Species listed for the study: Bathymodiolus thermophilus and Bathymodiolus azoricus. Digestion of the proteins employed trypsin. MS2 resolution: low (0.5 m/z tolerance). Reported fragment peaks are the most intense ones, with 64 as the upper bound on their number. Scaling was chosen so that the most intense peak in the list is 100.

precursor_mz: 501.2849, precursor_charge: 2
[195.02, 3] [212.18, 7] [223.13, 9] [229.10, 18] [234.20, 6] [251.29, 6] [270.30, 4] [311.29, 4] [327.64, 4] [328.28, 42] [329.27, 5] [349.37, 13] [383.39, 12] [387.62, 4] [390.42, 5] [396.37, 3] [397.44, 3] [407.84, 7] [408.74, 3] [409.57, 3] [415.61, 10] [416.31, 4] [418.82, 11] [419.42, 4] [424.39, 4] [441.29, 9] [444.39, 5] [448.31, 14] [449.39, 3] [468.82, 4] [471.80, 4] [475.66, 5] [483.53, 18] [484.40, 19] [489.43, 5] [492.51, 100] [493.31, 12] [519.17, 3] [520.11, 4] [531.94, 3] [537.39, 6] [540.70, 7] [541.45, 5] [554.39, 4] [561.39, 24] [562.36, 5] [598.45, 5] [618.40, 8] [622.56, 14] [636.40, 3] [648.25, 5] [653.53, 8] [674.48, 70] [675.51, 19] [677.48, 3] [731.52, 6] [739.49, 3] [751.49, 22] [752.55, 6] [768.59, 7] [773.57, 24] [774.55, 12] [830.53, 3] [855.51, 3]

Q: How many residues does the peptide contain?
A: 9 residues long.

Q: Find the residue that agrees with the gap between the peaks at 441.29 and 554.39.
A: Observed 113.10, residue mass 113.08, matched to leucine or isoleucine (L/I).

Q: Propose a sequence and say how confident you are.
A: NNVLLVDSK
Estimated probability: 99%
Alternatives: none close

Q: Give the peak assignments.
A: y2 (234.20), y3 (349.37), y4 (448.31), y5 (561.39), y6 (674.48), y7 (773.57), b2 (229.10), b3 (328.28), b4 (441.29), b5 (554.39), b6 (653.53), b7 (768.59), b8 (855.51), b2-NH3 (212.18), b3-NH3 (311.29), b4-NH3 (424.39), b5-NH3 (537.39), b6-NH3 (636.40), b7-NH3 (751.49), p-H2O++ (492.51), y4 13C (449.39), y5 13C (562.36), y6 13C (675.51), b7-NH3 13C (752.55), y7 13C (774.55)